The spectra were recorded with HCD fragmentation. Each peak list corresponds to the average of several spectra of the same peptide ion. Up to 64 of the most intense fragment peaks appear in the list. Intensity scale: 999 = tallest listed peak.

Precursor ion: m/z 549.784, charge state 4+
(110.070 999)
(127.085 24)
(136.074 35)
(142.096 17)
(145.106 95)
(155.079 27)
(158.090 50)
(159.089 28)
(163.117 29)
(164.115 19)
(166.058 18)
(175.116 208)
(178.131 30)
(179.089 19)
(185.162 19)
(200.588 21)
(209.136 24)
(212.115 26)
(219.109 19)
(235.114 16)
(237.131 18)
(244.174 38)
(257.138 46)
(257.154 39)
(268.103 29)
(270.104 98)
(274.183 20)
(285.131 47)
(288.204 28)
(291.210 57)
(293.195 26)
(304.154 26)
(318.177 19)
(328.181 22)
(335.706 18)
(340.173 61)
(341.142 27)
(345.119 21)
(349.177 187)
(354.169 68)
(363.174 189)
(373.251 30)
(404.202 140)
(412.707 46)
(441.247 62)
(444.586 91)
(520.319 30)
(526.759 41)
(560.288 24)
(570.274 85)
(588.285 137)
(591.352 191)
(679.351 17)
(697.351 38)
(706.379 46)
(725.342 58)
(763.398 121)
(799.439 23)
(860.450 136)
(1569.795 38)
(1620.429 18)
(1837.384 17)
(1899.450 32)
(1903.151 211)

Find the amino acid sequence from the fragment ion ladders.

The precursor ion (m/z 549.784, charge 4+) has a neutral mass of 2195.107 Da.

Reading from the C-terminal end, the y series starts at water plus a proton (19.018):
y1 175.116: +156.098 = R
y2 274.183: +99.067 = V
y3 373.251: +99.068 = V
y4 520.319: +147.068 = F
y5 591.352: +71.033 = A
y6 706.379: +115.027 = D
y7 763.398: +57.019 = G
y8 860.450: +97.052 = P
Beyond the last y ion, up to the whole peptide (MH+): 1335.66 = an unread stretch

For the b series, read from the N-terminus and start from a proton (1.007):
b1 244.174: +243.167 = V with the terminal +144.10
b? 404.202: +160.028 = possibly C + G (order not shown)
b? 588.285: +184.083 = possibly P + S (order not shown)
b? 725.342: +137.057 = H

Given the precursor mass, the b ion at 725.342 and the y ion at 860.450 break bonds that are 611.33 apart: an unread stretch

Together the steps give [iTRAQ4plex]-V[gap 160.028][gap 184.083]H[gap 611.33]PGDAFVVR, with each open stretch written as its mass.

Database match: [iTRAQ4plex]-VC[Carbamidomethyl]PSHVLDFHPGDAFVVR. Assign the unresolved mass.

C[Carbamidomethyl] weighs 160.031, for the gap of 160.028.
PS weighs 184.085, for the gap of 184.083.
VLDFH weighs 611.307, for the gap of 611.33.
The whole peptide comes to 2195.107 Da, against 2195.107 measured.

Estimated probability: 99%
Marked peaks: Imm-H (110.070); PG-CO internal (127.085); whole tag (145.106); PG internal (155.079); y1-NH3 (158.090); y1 (175.116); HV-CO internal (209.136); AF internal (219.109); HP internal (235.114); HV internal (237.131); b1 (244.174); FH-CO internal (257.138); y2-NH3 (257.154); PGD internal (270.104); y2 (274.183); FH internal (285.131); AFV internal (318.177); VLD internal (328.181); PGDA internal (341.142); C[Carbamidomethyl]PS internal (345.119); b5-H2O^2 (354.169); b5^2 (363.174); y3 (373.251); b2 (404.202); b6^2 (412.707); y4 (520.319); b8^2 (526.759); a4 (560.288); b4-H2O (570.274); b4 (588.285); y5 (591.352); a5 (697.351); y6 (706.379); b5 (725.342); y7 (763.398); y8 (860.450)